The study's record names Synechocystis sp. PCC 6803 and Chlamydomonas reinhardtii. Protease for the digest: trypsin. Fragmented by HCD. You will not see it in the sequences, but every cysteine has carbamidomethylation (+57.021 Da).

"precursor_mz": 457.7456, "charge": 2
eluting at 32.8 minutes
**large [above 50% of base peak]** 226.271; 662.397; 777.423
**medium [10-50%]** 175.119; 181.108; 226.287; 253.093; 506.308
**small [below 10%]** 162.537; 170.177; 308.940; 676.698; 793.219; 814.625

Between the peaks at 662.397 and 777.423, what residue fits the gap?
gap=115.026; residue=aspartate (D); residue mass=115.027

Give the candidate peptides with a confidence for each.
- HDGVFIAR, probability 99%

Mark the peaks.
777.423 [y7]; 662.397 [y6]; 253.093 [b2]; 175.119 [y1]; 506.308 [y4]

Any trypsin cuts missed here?
Zero missed sites.

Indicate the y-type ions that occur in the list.
y1, y4, y6 and y7.